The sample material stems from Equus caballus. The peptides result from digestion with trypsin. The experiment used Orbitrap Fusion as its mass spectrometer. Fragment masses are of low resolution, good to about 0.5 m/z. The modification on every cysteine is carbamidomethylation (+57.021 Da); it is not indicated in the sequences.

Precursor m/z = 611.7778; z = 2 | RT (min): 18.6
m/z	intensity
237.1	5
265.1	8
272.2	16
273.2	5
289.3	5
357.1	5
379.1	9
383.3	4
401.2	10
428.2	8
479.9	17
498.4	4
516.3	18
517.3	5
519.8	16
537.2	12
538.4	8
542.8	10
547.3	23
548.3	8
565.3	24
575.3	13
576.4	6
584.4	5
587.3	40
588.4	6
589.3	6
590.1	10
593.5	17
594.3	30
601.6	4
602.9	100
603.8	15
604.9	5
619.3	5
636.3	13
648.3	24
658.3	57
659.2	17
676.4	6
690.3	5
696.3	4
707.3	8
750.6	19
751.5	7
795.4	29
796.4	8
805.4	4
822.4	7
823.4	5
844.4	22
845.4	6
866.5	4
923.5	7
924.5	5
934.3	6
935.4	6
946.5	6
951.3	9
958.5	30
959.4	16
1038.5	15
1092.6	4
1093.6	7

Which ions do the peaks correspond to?
m/z 272.2: y2
m/z 401.2: y3
m/z 516.3: y4
m/z 587.3: y5
m/z 658.3: y6
m/z 844.4: y7
m/z 958.5: y8
m/z 479.9: y8++
m/z 265.1: b2
m/z 379.1: b3
m/z 565.3: b4
m/z 636.3: b5
m/z 707.3: b6
m/z 822.4: b7
m/z 951.3: b8
m/z 383.3: y3-H2O
m/z 547.3: b4-H2O
m/z 619.3: b5-NH3
m/z 690.3: b6-NH3
m/z 805.4: b7-NH3
m/z 934.3: b8-NH3
m/z 237.1: a2
m/z 537.2: a4
m/z 923.5: a8
m/z 602.9: parent-H2O++
m/z 517.3: y4 M+1
m/z 588.4: y5 M+1
m/z 659.2: y6 M+1
m/z 845.4: y7 M+1
m/z 959.4: y8 M+1

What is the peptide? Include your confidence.
  YTNWAADEPR [99%]

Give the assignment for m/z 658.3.
The peak at m/z 658.3 is assigned to y6, which represents the last 6 residues (AADEPR), charge 1+.

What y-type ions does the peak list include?
y2, y3, y4, y5, y6, y7 and y8.

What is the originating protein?
Macrophage mannose receptor 1 (MRC1, A0A3Q2KUR5), residues 1174 to 1183.

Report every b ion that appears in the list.
b2, b3, b4, b5, b6, b7 and b8.